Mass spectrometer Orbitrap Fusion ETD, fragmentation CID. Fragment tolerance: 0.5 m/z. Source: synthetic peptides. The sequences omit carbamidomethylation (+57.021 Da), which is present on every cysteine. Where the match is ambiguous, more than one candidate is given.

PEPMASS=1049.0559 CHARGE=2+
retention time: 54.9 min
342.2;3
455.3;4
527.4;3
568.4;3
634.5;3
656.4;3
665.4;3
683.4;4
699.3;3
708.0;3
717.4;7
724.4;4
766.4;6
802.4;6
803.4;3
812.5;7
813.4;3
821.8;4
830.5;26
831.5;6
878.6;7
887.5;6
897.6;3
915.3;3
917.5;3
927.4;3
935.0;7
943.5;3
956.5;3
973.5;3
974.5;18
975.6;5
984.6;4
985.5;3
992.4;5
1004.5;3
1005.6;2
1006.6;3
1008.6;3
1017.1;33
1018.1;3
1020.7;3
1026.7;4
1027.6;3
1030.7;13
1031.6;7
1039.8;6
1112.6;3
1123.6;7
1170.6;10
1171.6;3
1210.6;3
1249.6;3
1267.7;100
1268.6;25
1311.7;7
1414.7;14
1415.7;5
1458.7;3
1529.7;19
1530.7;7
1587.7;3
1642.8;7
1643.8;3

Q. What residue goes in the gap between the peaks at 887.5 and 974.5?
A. The distance between the peaks is 87.0, which fits the residue mass of serine (S), 87.0.

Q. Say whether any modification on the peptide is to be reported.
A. Yes, it carries oxidation on M7.

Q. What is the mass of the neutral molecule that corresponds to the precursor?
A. 2096.097 Da, the result of (m/z minus 1.00728) times 2.

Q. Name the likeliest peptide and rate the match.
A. LDLLLDM[Oxidation]PPVSYDVQLLH
Probability correct: 90%
Could also be: none in contention

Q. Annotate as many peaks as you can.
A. 1267.7 = y11 | 830.5 = b7 | 1268.6 = y11 M+1 | 1529.7 = y13 | 974.5 = y8 | 1414.7 = y12 | 1170.6 = y10 | 1123.6 = b10 | 878.6 = y15++ | 812.5 = b7-H2O | 1530.7 = y13 M+1 | 1642.8 = y14 | 935.0 = y16++ | 802.4 = a7 | 831.5 = b7 M+1 | 887.5 = y7 | 1415.7 = y12 M+1 | 975.6 = y8 M+1 | 724.4 = y6 | 455.3 = b4 | 683.4 = b6 | 1171.6 = y10 M+1 | 1006.6 = b9-H2O | 927.4 = b8 | 665.4 = b6-H2O | 1249.6 = y11-H2O | 568.4 = b5 | 708.0 = y12++ | 1587.7 = b14 | 342.2 = b3 | 813.4 = b7-H2O M+1 | 956.5 = y8-H2O | 1643.8 = y14 M+1 | 634.5 = y11++ | 1210.6 = b11

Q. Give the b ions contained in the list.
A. b3, b4, b5, b6, b7, b8, b10, b11 and b14.

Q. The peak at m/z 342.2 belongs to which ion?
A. The signal at m/z 342.2 corresponds to b3, namely the first 3 residues (LDL), charge 1+.